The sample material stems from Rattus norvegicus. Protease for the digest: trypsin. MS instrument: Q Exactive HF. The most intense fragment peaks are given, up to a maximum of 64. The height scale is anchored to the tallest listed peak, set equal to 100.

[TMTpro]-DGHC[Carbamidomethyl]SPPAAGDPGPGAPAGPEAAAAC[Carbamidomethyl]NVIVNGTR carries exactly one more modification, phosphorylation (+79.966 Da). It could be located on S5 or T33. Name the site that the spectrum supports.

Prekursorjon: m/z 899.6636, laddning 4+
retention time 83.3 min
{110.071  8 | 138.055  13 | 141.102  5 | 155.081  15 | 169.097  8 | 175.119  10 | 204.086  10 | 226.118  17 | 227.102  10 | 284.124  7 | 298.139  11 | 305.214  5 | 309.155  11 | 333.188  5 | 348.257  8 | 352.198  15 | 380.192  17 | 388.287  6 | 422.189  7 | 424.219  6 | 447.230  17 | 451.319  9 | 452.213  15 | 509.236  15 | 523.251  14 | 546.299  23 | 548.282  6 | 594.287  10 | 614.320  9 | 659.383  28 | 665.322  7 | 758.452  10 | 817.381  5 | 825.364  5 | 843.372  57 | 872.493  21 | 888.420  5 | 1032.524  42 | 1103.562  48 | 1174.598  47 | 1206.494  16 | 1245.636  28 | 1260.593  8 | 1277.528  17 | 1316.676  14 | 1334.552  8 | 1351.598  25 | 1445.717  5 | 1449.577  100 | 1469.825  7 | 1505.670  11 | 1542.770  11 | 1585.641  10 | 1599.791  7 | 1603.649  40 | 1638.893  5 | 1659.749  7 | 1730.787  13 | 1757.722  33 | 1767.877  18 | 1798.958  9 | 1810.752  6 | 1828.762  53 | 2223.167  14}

S5 is the modified position, so the peptide reads [TMTpro]-DGHC[Carbamidomethyl]S[Phospho]PPAAGDPGPGAPAGPEAAAAC[Carbamidomethyl]NVIVNGTR. The observation of y10 at 1103.562, b11 at 1449.577 and b16 at 1828.762 is consistent with S5 and inconsistent with T33.

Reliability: confident, 99%
Peak annotations: 110.07: Imm-H; 141.10: int(PA-CO); 155.08: int(PG); 169.10: int(PA); 175.12: y1; 226.12: int(PGA); 227.10: int(PE); 284.12: int(GPE); 298.14: int(PEA); 305.21: intact tag; 309.16: int(PGPG); 333.19: y3; 380.19: int(PGPGA); 422.19: b5-H3PO4++; 447.23: y4; 452.21: int(PAGPE); 509.24: int(PPAAGD); 523.25: int(PAGPEA); 546.30: y5; 614.32: b3; 659.38: y6; 758.45: y7; 843.37: b5-H3PO4; 872.49: y8; 1032.52: y9; 1103.56: y10; 1174.60: y11; 1206.49: b8; 1245.64: y12; 1277.53: b9; 1316.68: y13; 1334.55: b10; 1351.60: b11-H3PO4; 1445.72: y14; 1449.58: b11; 1505.67: b13-H3PO4; 1542.77: y15; 1585.64: b13-H2O; 1599.79: y16; 1603.65: b13; 1659.75: b15-H3PO4; 1730.79: b16-H3PO4; 1757.72: b15; 1767.88: y18; 1810.75: b16-H2O; 1828.76: b16